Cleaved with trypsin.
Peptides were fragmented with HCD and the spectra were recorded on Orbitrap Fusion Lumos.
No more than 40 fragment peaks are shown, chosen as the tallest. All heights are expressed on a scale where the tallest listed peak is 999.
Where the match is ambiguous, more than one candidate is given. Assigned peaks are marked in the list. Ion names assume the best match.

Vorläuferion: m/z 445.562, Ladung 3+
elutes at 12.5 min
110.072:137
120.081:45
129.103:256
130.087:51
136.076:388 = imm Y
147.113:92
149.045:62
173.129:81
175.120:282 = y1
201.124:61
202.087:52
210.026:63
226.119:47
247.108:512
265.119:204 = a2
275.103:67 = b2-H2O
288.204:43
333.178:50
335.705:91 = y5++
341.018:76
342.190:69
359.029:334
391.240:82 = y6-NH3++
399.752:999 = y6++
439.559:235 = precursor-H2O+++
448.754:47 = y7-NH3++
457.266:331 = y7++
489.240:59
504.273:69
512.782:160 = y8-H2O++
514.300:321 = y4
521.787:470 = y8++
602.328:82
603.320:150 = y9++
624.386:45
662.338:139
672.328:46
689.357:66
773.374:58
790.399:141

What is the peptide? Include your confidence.
EYEDKRPLER
Confidence: 99%

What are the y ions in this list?
y1, y4, y5, y6, y7, y8 and y9.

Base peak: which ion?
The m/z 399.752 peak is y6++, meaning the last 6 residues (KRPLER), charge 2+.

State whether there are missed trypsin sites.
Yes; the enzyme missed 1, after K5.

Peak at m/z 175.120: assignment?
The peak at m/z 175.120 is y1: the last residue (R), charge 1+.